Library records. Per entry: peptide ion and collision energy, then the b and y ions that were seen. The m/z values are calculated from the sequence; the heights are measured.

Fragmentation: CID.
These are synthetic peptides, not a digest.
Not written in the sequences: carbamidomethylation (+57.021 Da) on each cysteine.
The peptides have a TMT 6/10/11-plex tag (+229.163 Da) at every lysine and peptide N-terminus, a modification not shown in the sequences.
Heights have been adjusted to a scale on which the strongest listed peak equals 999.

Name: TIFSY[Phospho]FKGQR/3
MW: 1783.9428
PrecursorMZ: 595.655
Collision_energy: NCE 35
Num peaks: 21
175.119 100 y(1)
303.178 120 y(2)
331.218 170 b(1)
359.232 60 y(4) 2+
360.199 190 y(3)
432.766 130 y(5) 2+
444.302 340 b(2)
554.281 260 y(6) 2+
597.797 20 y(7) 2+
671.331 609 y(8) 2+
678.402 130 b(4)
713.383 879 b(7) 2+
717.457 20 y(4)
727.873 360 y(9) 2+
741.894 460 b(8) 2+
805.923 999 b(9) 2+
864.525 10 y(5)
921.432 50 b(5)
1068.500 30 b(6)
1194.587 20 y(7)
1454.740 10 y(9)

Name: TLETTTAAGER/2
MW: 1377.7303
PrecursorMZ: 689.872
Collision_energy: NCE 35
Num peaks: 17
331.218 444 b(1)
432.220 111 y(4)
444.302 222 b(2)
503.257 222 y(5)
573.345 888 b(3)
604.305 222 y(6)
674.392 444 b(4)
705.353 222 y(7)
775.440 222 b(5)
806.400 999 y(8)
876.488 333 b(6)
935.443 555 y(9)
947.525 555 b(7)
1018.562 555 b(8)
1048.527 555 y(10)
1075.583 222 b(9)
1204.626 888 b(10)

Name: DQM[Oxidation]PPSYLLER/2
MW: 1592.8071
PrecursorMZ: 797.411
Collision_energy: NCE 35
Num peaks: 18
304.162 20 y(2)
345.197 410 b(1)
417.246 40 y(3)
473.256 390 b(2)
530.330 90 y(4)
620.291 480 b(3)
693.393 50 y(5)
717.344 30 b(4)
780.425 60 y(6)
877.478 80 y(7)
901.429 40 b(6)
974.531 999 y(8)
1064.492 100 b(7)
1121.566 140 y(9)
1177.576 100 b(8)
1249.625 210 y(10)
1290.660 80 b(9)
1419.703 250 b(10)